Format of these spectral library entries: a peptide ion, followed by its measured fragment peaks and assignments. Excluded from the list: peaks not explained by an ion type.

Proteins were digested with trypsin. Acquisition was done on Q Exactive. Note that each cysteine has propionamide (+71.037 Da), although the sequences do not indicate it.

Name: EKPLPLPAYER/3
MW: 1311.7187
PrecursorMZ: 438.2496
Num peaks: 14
136.076 18 immonium Y
158.093 8 y1-NH3
169.097 13 b3-H2O++
175.119 44 y1
240.134 7 b2-H2O
318.161 26 y5++
337.187 14 b3-H2O
355.198 23 b3
450.271 24 b4-H2O
467.226 22 y3
468.284 28 b4
538.262 40 y4
635.315 100 y5
661.392 7 b6-NH3
Est. probability: 99%

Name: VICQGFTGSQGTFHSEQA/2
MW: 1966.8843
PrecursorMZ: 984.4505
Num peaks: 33
101.071 20 immonium Q
110.072 25 immonium H
120.081 20 immonium F
185.165 98 a2
200.103 25 y2-H2O
201.087 15 y2-NH3
213.160 45 b2
218.114 20 y2
288.139 17 internal IC
303.112 96 internal CQ
360.131 60 internal CQG
387.206 52 b3
507.201 22 internal CQGF
553.239 12 y5-H2O
571.247 82 y5
572.282 18 b5
718.316 31 y6
819.368 13 y7
876.384 62 y8
987.415 22 y9-NH3
1004.449 12 y9
1091.473 27 y10
1131.480 21 y11-NH3
1148.498 80 y11
1231.543 14 y12-H2O
1232.525 20 y12-NH3
1249.543 80 y12
1396.612 28 y13
1435.626 17 y14-H2O
1436.627 19 y14-H2O 13C
1453.636 100 y14
1564.664 36 y15-NH3
1755.724 17 y16
Est. probability: 99%

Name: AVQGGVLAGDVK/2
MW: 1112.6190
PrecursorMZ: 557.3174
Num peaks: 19
101.072 57 immonium Q
129.103 66 y1-H2O
130.087 25 y1-NH3
143.118 100 a2
147.113 67 y1
171.113 41 b2
242.150 14 internal LAG
243.109 25 internal QGG
246.182 45 y2
299.172 13 b3
357.177 12 internal LAGD
418.230 29 y4
463.260 39 y10-H2O++
489.268 51 y5
602.352 46 y6
758.443 17 y8
815.464 64 y9
926.499 26 y10-NH3
943.531 15 y10
Est. probability: 99%

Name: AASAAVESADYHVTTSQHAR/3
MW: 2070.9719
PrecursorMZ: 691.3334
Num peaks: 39
110.072 37 immonium H
115.087 45 a2
131.082 18 internal AS-CO
136.076 12 immonium Y
143.082 47 b2
143.118 15 internal AV-CO
159.077 35 internal AS
171.113 14 internal AV
175.120 37 y1
201.124 12 internal VT
212.103 64 b3-H2O
229.119 9 internal VE
230.114 76 b3
283.140 42 b4-H2O
300.157 10 internal AVE
329.183 10 internal SAAV
354.179 14 b5-H2O
372.187 21 b5
383.216 11 y3
518.769 28 y9++
598.304 14 y5
600.299 27 b7
657.810 10 y11++
693.327 12 y12++
699.356 26 y6
736.849 43 y13++
783.372 8 y7-NH3
792.365 30 y14-H2O++
800.401 100 y7
850.904 61 y15++
886.423 36 y16++
899.470 65 y8
921.941 12 y17++
922.437 16 y17++ 13C
965.458 14 y18++
965.957 19 y18++ 13C
1036.528 52 y9
1199.604 13 y10
1314.619 14 y11
Est. probability: 99%

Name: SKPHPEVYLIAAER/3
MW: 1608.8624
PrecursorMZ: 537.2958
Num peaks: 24
102.056 12 immonium E
110.072 38 immonium H
136.076 60 immonium Y
157.134 15 internal IA-CO
173.093 10 internal AE-CO
175.119 60 y1
185.129 13 internal IA
199.108 10 b2-NH3
201.088 16 internal AE
227.102 15 internal PE
235.120 44 internal PH
326.171 16 internal PEV
375.199 28 y3
388.210 10 b7++
446.236 100 y4
450.247 15 b4
517.277 10 b9-H2O++
559.320 81 y5
672.406 42 y6
775.412 23 b7
835.467 19 y7
938.473 27 b8
1051.554 16 b9
1160.632 29 y10
Est. probability: 99%

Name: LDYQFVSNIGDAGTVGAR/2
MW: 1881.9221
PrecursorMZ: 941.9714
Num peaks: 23
101.072 19 immonium Q
120.081 21 immonium F
136.076 100 immonium Y
175.119 32 y1
201.124 14 a2
228.134 12 internal VGA
229.119 9 b2
301.151 10 internal VSN
303.177 9 y3
315.167 8 internal SNI
392.181 9 b3
407.156 10 internal DYQ
520.243 11 b4
554.228 11 internal DYQF
631.353 34 y7
667.305 16 b5
746.375 9 y8
803.402 49 y9
916.491 18 y10
1030.530 20 y11
1117.562 76 y12
1216.635 42 y13
1363.699 27 y14
Est. probability: 99%